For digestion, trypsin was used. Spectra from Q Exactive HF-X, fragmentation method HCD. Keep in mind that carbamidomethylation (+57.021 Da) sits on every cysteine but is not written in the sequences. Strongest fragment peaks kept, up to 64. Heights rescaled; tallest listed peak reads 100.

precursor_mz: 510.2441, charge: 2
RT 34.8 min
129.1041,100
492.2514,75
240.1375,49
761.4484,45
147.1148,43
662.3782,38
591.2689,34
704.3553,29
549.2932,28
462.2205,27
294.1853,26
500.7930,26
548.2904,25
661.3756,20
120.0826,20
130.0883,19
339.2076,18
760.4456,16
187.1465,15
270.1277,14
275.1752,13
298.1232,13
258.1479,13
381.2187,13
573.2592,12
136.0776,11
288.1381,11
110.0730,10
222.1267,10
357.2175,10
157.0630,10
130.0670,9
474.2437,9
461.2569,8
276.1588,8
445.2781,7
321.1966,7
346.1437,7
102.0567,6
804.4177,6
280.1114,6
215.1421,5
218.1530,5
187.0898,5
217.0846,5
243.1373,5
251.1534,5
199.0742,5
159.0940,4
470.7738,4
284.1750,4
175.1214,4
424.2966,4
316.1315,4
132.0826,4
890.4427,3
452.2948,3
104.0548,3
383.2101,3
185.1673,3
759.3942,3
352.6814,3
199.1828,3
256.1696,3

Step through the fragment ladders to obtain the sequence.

Neutral precursor mass: 1018.474 Da, from m/z 510.2441 at charge 2+.

y series read C-terminus first; origin at water plus a proton (19.018):
y1 147.1148: +128.0970 = K
y2 276.1588: +129.0440 = E
y(n) 462.2205: +186.0617 = possibly W, or A + D, or E + G (order not shown)
y(n) 591.2689: +129.0484 = E
y(n) 704.3553: +113.0864 = L/I
y(n) 890.4427: +186.0874 = W
Subtracting the last y ion from MH+: 129.04 = E

Result: EWLE[186.0617]EK, incomplete where a mass is shown. Any L could be I.

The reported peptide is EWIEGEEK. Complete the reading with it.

186.0617: GE, 186.064 by calculation
Whole peptide: calculated 1018.461 Da, measured 1018.474.

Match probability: 99%
Annotation: 102.0567 = a1, 129.1041 = y1-18, 130.0883 = y1-17, 147.1148 = y1, 159.0940 = Imm-W, 258.1479 = y2-18, 276.1588 = y2, 288.1381 = a2, 298.1232 = b2-18, 316.1315 = b2, 352.6814 = y6(2+), 462.2205 = y4, 573.2592 = y5-18, 591.2689 = y5, 704.3553 = y6, 890.4427 = y7
Probable second peptide in the scan: EKVISWGAK (2+, m/z 509.30): 218.1530 = y2, 275.1752 = y3, 357.2175 = b3, 461.2569 = y4, 548.2904 = y5, 661.3756 = y6, 760.4456 = y7